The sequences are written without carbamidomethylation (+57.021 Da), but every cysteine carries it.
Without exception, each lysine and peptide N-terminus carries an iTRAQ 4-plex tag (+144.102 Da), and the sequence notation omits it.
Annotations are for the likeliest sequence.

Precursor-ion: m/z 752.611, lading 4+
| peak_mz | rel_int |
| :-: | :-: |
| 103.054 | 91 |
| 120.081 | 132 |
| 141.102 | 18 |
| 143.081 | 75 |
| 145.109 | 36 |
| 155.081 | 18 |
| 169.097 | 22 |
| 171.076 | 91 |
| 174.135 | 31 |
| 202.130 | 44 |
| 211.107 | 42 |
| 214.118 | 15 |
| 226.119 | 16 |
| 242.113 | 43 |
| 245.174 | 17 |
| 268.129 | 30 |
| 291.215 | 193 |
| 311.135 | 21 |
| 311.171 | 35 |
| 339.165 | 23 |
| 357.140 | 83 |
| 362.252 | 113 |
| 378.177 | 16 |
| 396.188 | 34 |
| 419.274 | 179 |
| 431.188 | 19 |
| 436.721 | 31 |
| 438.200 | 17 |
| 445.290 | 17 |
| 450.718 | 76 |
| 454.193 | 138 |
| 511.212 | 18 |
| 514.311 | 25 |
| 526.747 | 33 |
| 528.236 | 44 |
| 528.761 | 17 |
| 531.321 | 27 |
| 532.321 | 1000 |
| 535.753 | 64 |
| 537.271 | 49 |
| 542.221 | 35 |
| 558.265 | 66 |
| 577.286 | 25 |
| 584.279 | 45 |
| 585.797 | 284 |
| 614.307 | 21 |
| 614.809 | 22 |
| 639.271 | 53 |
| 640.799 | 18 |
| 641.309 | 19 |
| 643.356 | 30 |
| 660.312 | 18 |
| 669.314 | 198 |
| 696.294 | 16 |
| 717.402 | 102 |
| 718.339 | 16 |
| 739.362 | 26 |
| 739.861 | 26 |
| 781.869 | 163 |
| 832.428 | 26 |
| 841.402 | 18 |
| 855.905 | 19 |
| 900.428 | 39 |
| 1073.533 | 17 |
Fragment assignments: 291.215 = y1 | 362.252 = y2 | 419.274 = y3 | 532.321 = y4 | 717.402 = y6 | 832.428 = y7 | 1073.533 = y10 | 537.271 = y10^2 | 585.797 = y11^2 | 614.307 = y12^2 | 202.130 = b1 | 558.265 = b5 | 900.428 = b8 | 450.718 = b8^2 | 535.753 = b10^2 | 584.279 = b11^2 | 640.799 = b12^2 | 669.314 = b13^2 | 781.869 = b16^2 | 514.311 = y4-H2O | 643.356 = y5-NH3 | 528.761 = y10-NH3^2 | 577.286 = y11-NH3^2 | 641.309 = y13-NH3^2 | 526.747 = b10-H2O^2 | 660.312 = b13-H2O^2 | 174.135 = a1 | 245.174 = a2 | 141.102 = internal-PA-CO | 143.081 = internal-P(+15.99)G-CO | 155.081 = internal-GP | 169.097 = internal-PA | 171.076 = internal-P(+15.99)G | 211.107 = internal-PP(+15.99) | 214.118 = internal-QP(+15.99)-CO | 226.119 = internal-GPA | 242.113 = internal-QP(+15.99) | 268.129 = internal-P(+15.99)GP | 339.165 = internal-P(+15.99)GPA | 357.140 = internal-AP(+15.99)GD | 396.188 = internal-P(+15.99)GPAG | 438.200 = internal-P(+15.99)GPP(+15.99)G | 454.193 = internal-PP(+15.99)GAD | 511.212 = internal-PP(+15.99)GADG | 542.221 = internal-P(+15.99)GADGQ | 120.081 = imm(F) | 145.109 = tag ion | 614.809 = y12^2 iso1
Peptide: GAP(+15.99)GDRGEP(+15.99)GPP(+15.99)GPAGFAGPP(+15.99)GADGQP(+15.99)GAK (more likely than not, 70%); or something else (less likely, 30%)

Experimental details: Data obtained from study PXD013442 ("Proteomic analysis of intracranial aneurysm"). Sample source (organism): Homo sapiens. Digestion was done with trypsin. The measurements used LTQ Orbitrap as the mass spectrometer and HCD for fragmentation.